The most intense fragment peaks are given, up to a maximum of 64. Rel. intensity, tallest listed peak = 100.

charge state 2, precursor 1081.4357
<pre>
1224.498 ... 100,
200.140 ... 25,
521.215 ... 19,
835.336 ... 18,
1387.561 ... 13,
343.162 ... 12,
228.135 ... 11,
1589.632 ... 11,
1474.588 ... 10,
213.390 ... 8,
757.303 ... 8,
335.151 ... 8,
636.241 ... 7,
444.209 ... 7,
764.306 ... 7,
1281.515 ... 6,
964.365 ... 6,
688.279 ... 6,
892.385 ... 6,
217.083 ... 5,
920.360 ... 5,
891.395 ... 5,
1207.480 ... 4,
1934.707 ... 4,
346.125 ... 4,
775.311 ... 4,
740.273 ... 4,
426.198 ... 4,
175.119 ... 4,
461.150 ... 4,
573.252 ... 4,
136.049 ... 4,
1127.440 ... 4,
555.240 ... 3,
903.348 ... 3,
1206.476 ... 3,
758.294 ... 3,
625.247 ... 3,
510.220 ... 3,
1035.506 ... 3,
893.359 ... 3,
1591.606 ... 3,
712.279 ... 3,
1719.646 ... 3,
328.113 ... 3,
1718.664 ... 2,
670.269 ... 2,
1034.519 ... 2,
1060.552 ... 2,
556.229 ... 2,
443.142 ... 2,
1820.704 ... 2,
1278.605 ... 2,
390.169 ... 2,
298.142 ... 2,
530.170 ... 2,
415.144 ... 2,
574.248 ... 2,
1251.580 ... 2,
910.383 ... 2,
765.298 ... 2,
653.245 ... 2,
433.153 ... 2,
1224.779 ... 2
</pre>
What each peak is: y1+ at 175.12; y2+ at 335.15; y4+ at 521.22; y5+ at 636.24; y6+ at 764.31; y7+ at 835.34; y9+ at 1127.44; y10+ at 1224.50; y11+ at 1387.56; y12+ at 1474.59; y13+ at 1589.63; y14+ at 1718.66; b2+ at 228.14; b3+ at 343.16; b4+ at 444.21; b5+ at 573.25; b6+ at 688.28; b7+ at 775.31; y10-H2O+ at 1206.48; y10-NH3+ at 1207.48; b4-H2O+ at 426.20; b5-H2O+ at 555.24; b6-H2O+ at 670.27; b7-H2O+ at 757.30; b8-H2O+ at 920.36; a2+ at 200.14; int(DT) at 217.08; int(DTE-H2O) at 328.11; int(DTE) at 346.13; int(PYE) at 390.17; int(DTED) at 461.15
Match: (cam)-GLDTEDSYPYEAQDGEC(cam)R
Estimated confidence: 65%
Competing matches: anything else, 35%
Precursor neutral mass: 2160.857 Da

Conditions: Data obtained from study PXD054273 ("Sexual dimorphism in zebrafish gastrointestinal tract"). The sample was prepared from Danio rerio. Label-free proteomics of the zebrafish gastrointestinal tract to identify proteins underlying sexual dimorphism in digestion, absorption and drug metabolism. Experimental condition: material: gastrointestinal tract. Digestion of the proteins employed trypsin. The instrument in this experiment was Q Exactive HF; ions were fragmented by HCD.